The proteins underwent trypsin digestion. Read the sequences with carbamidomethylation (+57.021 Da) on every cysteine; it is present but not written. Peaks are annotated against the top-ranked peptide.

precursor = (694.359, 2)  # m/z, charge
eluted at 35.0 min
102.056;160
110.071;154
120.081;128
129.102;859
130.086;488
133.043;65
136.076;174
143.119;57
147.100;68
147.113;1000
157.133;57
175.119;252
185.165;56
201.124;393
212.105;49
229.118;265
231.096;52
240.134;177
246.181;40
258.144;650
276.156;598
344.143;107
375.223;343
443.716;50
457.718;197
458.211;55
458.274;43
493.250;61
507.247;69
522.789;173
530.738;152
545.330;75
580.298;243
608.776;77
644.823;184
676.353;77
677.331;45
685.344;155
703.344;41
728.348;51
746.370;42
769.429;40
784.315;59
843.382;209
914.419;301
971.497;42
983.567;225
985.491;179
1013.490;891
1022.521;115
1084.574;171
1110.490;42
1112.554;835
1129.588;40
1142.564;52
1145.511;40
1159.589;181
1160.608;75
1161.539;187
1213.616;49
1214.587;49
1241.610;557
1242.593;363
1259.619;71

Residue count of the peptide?
12 residues.

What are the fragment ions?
{"Imm-E": 102.056, "y(1)-H2O": 129.102, "y(1)-NH3": 130.086, "y(1)": 147.113, "a(2)": 201.124, "b(2)": 229.118, "y(2)-H2O": 258.144, "y(2)": 276.156, "b(3)": 344.143, "y(3)": 375.223, "b(8)++": 457.718, "y(8)++": 458.274, "b(9)++": 507.247, "y(9)++": 522.789, "y(5)": 545.330, "y(10)++": 580.298, "y(11)++": 644.823, "precursor-H2O++": 685.344, "b(6)": 728.348, "b(7)": 843.382, "b(8)": 914.419, "a(9)": 985.491, "b(9)": 1013.490, "b(10)": 1112.554, "y(10)-NH3": 1142.564, "y(10)": 1159.589, "b(11)": 1241.610}

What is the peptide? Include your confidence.
VEDEVRDAVVEK 99%

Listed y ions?
y1, y2, y3, y5, y8, y9, y10 and y11.

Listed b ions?
b2, b3, b6, b7, b8, b9, b10 and b11.

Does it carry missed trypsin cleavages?
Number missed: 1, directly after R6.

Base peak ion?
m/z 147.113 is due to y(1), that is, the last residue (K), charge 1+.